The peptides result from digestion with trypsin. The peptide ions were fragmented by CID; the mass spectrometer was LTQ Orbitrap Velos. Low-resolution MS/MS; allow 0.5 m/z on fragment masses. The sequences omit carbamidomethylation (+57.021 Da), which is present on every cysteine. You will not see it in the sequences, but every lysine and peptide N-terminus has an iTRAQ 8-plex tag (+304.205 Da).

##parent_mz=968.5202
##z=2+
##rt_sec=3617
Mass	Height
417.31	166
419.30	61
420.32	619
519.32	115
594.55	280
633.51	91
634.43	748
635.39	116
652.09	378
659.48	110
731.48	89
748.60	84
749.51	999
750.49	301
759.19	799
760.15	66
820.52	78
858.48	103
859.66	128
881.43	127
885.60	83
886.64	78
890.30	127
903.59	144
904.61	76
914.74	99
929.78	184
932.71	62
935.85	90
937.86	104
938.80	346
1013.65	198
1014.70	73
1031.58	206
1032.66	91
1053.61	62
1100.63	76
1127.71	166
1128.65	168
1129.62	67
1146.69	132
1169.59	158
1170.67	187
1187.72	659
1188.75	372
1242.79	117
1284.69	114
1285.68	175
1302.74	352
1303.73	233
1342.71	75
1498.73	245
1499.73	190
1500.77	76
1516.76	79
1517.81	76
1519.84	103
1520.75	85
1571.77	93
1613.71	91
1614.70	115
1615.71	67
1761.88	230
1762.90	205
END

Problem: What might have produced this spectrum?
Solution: DVDDATLSRLELER (0.99)

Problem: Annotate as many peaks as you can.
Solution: 749.51: b4+ | 759.19: y13++ | 634.43: b3+ | 1187.72: y10+ | 420.32: b1+ | 652.09: y11++ | 1188.75: y10+ iso1 | 1302.74: y11+ | 750.49: b4+ iso1 | 594.55: y10++ | 1303.73: y11+ iso1 | 1761.88: b13+ | 1762.90: b13+ iso1 | 1170.67: y10-NH3+ | 1285.68: y11-NH3+ | 417.31: y3+ | 903.59: b6-H2O+ | 635.39: b3+ iso1 | 519.32: b2+ | 1284.69: y11-H2O+ | 659.48: y5+ | 1519.84: b11+ | 731.48: b4-H2O+ | 1520.75: b11+ iso1 | 885.60: y7-NH3+ | 1516.76: y13+ | 820.52: b5+ | 1517.81: y13+ iso1 | 904.61: b6-H2O+ iso1

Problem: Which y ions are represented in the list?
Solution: y3, y5, y10, y11 and y13.